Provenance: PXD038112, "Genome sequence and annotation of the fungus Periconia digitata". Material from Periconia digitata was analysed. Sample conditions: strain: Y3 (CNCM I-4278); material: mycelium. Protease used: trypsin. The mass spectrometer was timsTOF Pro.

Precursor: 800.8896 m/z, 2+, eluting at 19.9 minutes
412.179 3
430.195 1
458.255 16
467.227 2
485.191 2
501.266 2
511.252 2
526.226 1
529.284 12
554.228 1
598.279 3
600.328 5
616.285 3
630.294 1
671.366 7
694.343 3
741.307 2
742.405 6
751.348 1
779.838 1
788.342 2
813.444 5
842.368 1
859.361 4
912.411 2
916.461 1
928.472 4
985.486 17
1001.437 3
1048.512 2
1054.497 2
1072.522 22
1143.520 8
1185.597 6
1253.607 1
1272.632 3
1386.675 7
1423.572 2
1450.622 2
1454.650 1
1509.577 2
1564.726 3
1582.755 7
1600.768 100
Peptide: VDGGSLSGDAAAAAPVDK 0.99
PTMs: none; Molecular formula: C66H109N19O27; Monoisotopic mass: 1599.7740 Da; Explained intensity: 86%; Protein's organism: Periconia digitata; Precursor neutral mass: 1599.765 Da; Order not fixed by the main ion series: P15-D17
Fragment matches: 458.255 [y4], 511.252 [b6-H2O], 529.284 [y5], 598.279 [b7-H2O], 600.328 [y6], 616.285 [b7], 671.366 [y7], 742.405 [y8], 751.348 [y17++], 788.342 [b9], 813.444 [y9], 859.361 [b10], 912.411 [b11-H2O], 928.472 [y10], 985.486 [y11], 1001.437 [b12], 1054.497 [y12-H2O], 1072.522 [y12], 1143.520 [b14], 1185.597 [y13], 1272.632 [y14], 1386.675 [y16], 1454.650 [b17], 1600.768 [precursor]